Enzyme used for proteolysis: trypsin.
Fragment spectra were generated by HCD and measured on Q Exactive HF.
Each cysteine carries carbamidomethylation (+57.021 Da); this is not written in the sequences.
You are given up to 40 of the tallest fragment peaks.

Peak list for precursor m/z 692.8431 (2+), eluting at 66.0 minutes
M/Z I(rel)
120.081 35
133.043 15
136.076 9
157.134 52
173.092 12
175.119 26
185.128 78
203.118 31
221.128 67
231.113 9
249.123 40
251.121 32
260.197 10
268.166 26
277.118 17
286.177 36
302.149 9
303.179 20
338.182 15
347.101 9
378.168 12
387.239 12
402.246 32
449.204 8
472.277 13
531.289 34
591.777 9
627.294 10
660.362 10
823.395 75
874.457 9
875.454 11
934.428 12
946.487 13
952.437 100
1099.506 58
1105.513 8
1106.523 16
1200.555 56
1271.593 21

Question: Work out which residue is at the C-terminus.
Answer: That is arginine (R).

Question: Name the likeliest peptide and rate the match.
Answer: IATFEEYEVQR
Confidence: 0.99

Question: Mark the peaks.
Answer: 120.081 [Imm-F]; 136.076 [Imm-Y]; 157.134 [a2]; 173.092 [int(AT)]; 175.119 [y1]; 185.128 [b2]; 221.128 [int(TF-CO)]; 231.113 [int(TF-H2O)]; 249.123 [int(TF)]; 268.166 [b3-H2O]; 277.118 [int(FE)]; 286.177 [b3]; 303.179 [y2]; 378.168 [int(TFE)]; 402.246 [y3]; 449.204 [int(ATFE)]; 531.289 [y4]; 591.777 [y9-H2O++]; 627.294 [y10-H2O++]; 823.395 [y6]; 934.428 [y7-H2O]; 952.437 [y7]; 1099.506 [y8]; 1200.555 [y9]; 1271.593 [y10]

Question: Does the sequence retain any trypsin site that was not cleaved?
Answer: Zero.

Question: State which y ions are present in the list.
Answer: y1, y2, y3, y4, y6, y7, y8, y9 and y10.